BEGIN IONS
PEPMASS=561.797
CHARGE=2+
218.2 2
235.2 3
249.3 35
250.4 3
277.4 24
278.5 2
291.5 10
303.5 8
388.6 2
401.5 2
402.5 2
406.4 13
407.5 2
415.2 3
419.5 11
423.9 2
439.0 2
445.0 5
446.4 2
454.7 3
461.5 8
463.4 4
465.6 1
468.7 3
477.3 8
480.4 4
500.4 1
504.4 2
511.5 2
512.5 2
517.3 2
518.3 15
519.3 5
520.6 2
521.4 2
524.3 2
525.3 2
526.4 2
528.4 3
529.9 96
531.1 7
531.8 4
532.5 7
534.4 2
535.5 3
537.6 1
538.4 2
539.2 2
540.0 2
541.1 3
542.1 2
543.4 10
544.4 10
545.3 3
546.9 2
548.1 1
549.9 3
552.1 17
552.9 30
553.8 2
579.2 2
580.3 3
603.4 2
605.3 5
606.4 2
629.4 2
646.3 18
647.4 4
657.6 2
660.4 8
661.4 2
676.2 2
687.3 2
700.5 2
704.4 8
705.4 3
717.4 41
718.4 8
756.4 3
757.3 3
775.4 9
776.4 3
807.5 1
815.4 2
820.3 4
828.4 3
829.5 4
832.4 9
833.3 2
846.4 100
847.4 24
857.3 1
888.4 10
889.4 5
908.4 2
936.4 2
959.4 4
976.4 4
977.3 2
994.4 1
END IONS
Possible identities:
#1 YLEAQVQGSK, fairly confident
Mods: none | Elemental formula: C49H79N13O17 | Intensity explained: 54% | Bond coverage: 7 of 9 | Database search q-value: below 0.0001 | Protein: Cytokine-like nuclear factor N-PAC (BEMITA_LOCUS5251, A0A9P0A9U7) | Protein's organism: Bemisia tabaci | Neutral mass: 1121.579 Da
Annotation: y3 = 291.5, y4 = 419.5, y5 = 518.3, y6 = 646.3, y7 = 717.4, y8 = 846.4, b2 = 277.4, b3 = 406.4, b4 = 477.3, b5 = 605.3, b6 = 704.4, b7 = 832.4, b9 = 976.4, y8-H2O = 828.4, y8-NH3 = 829.5, b6-NH3 = 687.3, a2 = 249.3, precursor-H2O++ = 552.9, b3 isotope = 407.5, y5 isotope = 519.3, b5 isotope = 606.4, y6 isotope = 647.4, b6 isotope = 705.4, y7 isotope = 718.4, b7 isotope = 833.3, y8 isotope = 847.4, b9 isotope = 977.3

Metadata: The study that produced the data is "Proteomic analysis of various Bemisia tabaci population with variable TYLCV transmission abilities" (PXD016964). The sample comes from Bemisia tabaci. The sample: material: whole adult insects; medium: cotton seedlings. The enzyme used for digestion was trypsin. Data acquired on LTQ Orbitrap Velos. Fragment tolerance: 0.5 m/z.